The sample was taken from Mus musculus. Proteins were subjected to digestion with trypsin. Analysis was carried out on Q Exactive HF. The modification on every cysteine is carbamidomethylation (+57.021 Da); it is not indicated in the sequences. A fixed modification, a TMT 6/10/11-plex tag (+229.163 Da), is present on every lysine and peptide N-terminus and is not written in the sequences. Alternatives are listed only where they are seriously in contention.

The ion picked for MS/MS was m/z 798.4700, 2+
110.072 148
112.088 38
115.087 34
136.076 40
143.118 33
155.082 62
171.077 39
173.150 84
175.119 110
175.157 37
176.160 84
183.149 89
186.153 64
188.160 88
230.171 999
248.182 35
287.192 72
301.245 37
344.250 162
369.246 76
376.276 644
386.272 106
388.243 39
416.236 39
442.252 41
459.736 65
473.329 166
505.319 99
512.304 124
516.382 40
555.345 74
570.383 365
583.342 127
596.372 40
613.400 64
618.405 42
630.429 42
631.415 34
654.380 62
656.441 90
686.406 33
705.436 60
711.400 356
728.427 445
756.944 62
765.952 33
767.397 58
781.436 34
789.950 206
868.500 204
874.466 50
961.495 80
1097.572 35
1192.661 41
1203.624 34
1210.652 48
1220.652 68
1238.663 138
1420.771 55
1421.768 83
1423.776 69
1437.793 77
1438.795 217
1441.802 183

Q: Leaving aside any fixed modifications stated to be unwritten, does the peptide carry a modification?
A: No, there is none to report.

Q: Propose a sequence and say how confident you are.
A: RLNDYSIEK (very likely)

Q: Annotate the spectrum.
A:
376.276 → y1
505.319 → y2
618.405 → y3
705.436 → y4
868.500 → y5
1097.572 → y7
1210.652 → y8
386.272 → b1
613.400 → b3
728.427 → b4
1220.652 → b8
596.372 → b3-NH3
711.400 → b4-NH3
874.466 → b5-NH3
961.495 → b6-NH3
1203.624 → b8-NH3
1192.661 → a8
789.950 → parent-NH3(2+)
112.088 → R-NH3 immonium
136.076 → Y immonium
230.171 → cleaved tag

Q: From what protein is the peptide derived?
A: Titin (Ttn, A2ASS6), residues 8761 to 8769.

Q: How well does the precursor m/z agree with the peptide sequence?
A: The computed m/z is 798.4615; the error is therefore +10.6 ppm.

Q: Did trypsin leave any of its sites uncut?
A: 1 in total, after R1.

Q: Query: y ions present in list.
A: y1, y2, y3, y4, y5, y7 and y8.